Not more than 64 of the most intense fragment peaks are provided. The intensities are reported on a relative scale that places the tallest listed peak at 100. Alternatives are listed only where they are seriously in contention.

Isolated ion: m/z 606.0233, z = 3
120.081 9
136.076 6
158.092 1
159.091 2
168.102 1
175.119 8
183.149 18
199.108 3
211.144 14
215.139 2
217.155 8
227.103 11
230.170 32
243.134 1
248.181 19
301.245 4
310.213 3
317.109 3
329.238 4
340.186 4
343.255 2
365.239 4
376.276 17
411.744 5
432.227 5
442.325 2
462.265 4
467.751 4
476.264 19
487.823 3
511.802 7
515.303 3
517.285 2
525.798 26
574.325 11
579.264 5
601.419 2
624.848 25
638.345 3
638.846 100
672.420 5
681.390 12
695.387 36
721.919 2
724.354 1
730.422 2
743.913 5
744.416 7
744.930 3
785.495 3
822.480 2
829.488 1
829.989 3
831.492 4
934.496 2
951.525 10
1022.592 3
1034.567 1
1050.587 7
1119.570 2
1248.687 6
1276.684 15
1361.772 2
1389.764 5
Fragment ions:
* 217.155 = y2
* 822.480 = b5
* 411.744 = b5^2
* 951.525 = b6
* 476.264 = b6^2
* 1050.587 = b7
* 525.798 = b7^2
* 574.325 = b8^2
* 1276.684 = b9
* 638.846 = b9^2
* 1389.764 = b10
* 695.387 = b10^2
* 743.913 = b11^2
* 934.496 = b6-NH3
* 467.751 = b6-NH3^2
* 517.285 = b7-NH3^2
* 1022.592 = a7
* 1248.687 = a9
* 1361.772 = a10
* 183.149 = int LP-CO
* 199.108 = int PE-CO
* 211.144 = int LP
* 215.139 = int IE-CO
* 227.103 = int PE
* 243.134 = int IE
* 310.213 = int PLV
* 340.186 = int PEL
* 230.170 = cleaved tag
* 744.416 = b11^2 13C
Proposed sequence: (tmt)-GHRIEEVPELPLVV
Reliability: 0.99
Molecular formula: C80[13C]4H139N20[15N]O23 | Calculated mass: 1815.0457 Da | Mass error: +1.3 ppm | Matched intensity: 67% | Cleavages seen: 8 of 13 | Source protein: Large ribosomal subunit protein uL4 (RPL4, P36578) | Protein positions: 141-154 | Neutral mass: 1815.048 Da | Residues the ladder does not order: G1-E5

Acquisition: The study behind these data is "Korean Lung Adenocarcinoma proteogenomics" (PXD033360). The sample analysed here came from Homo sapiens. Recorded for this sample: material: lung tissue; clinical group: never-smoker lung adenocarcinoma without EGFR or ALK alteration; extract: tryptic peptides, high-pH reversed-phase fraction, global proteome; fraction: 6. Digested with trypsin. Acquired on Q Exactive with HCD.